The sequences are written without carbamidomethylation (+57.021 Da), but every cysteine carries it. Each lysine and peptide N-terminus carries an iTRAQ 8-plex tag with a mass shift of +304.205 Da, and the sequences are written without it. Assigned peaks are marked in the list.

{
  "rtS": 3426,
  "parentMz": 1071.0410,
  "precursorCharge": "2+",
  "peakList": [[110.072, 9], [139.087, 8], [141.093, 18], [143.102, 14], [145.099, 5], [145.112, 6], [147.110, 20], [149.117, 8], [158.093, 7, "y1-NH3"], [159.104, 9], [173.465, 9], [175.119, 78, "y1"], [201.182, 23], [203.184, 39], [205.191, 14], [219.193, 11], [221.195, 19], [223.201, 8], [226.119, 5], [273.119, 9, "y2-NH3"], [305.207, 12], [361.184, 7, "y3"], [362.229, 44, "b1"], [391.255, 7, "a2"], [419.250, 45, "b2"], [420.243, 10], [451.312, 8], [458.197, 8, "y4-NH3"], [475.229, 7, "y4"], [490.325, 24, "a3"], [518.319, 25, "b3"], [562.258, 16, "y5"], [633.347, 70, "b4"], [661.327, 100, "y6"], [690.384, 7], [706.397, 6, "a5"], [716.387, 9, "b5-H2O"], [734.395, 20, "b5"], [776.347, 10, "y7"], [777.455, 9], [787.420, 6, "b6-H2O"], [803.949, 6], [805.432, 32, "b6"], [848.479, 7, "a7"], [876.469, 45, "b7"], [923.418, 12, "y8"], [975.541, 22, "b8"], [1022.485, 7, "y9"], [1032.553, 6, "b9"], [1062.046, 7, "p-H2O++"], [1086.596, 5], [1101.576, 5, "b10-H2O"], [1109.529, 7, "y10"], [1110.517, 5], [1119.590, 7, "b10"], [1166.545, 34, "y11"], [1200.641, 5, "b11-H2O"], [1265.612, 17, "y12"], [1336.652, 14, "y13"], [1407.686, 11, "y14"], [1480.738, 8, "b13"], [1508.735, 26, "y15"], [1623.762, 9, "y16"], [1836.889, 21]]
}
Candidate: GGVDTAAVGSVFDVSNADR [confident]
PTMs: only the fixed ones | Molecular formula: C83[13C]7H145N26[15N]O33 | Calculated monoisotopic mass: 2140.0703 Da | Error: -1.3 ppm | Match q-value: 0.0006 | Measured neutral mass: 2140.067 Da

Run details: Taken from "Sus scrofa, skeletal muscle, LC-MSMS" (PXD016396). The sample is from Sus scrofa domesticus. Experimental condition: run type: fraction series; strain: Duroc x Landrace x Large White crossbred; material: longissimus dorsi skeletal muscle; multiplexed diets: control (1.31% lysine), lysine deficiency (0.83% lysine), lysine rescue, pooled reference; fraction: 14. Proteins were proteolysed with trypsin. Instrument: Orbitrap Fusion; fragmentation: HCD.